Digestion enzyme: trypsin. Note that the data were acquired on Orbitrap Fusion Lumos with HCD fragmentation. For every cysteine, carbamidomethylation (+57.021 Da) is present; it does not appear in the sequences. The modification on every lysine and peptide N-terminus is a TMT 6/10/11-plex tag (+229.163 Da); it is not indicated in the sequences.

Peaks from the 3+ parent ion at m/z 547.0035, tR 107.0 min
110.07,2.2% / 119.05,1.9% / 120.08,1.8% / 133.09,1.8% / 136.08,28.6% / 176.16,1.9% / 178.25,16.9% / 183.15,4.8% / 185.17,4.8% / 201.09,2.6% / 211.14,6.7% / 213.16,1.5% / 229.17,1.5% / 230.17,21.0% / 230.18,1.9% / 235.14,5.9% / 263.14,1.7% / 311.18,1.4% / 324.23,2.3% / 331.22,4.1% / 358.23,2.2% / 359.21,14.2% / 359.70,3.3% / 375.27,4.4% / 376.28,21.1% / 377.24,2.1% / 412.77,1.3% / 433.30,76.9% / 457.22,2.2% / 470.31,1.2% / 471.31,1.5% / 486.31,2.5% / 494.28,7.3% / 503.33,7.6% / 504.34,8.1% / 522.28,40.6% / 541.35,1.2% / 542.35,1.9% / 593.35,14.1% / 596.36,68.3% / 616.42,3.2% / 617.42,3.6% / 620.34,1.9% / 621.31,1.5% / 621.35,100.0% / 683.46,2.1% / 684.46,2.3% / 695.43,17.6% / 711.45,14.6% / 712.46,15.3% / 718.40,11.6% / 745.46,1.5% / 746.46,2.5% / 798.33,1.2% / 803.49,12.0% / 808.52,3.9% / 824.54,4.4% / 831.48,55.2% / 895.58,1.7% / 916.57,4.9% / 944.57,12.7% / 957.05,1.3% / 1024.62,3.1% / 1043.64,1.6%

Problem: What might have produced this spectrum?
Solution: EYVPLLVYGK
Estimated probability: 99%

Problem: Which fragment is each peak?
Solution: 136.08 immonium Y, 183.15 internal-PL-CO, 185.17 internal-LV-CO, 211.14 internal-PL, 213.16 internal-LV, 230.17 whole tag, 235.14 internal-YV-CO, 263.14 internal-YV, 324.23 internal-PLL, 331.22 a1, 359.21 b1, 376.28 y1, 433.30 y2, 494.28 a2, 522.28 b2, 593.35 a3, 596.36 y3, 621.35 b3, 695.43 y4, 718.40 b4, 803.49 a5, 808.52 y5, 831.48 b5, 916.57 a6, 944.57 b6, 1043.64 b7

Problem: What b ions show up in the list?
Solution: b1, b2, b3, b4, b5, b6 and b7.

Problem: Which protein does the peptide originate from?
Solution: Phosphopentomutase (deoB, B8FPN5), residues 338 to 347.

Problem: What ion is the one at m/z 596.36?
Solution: The peak at m/z 596.36 is assigned to y3, which represents the last 3 residues (YGK), charge 1+.

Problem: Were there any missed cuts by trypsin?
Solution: It has none.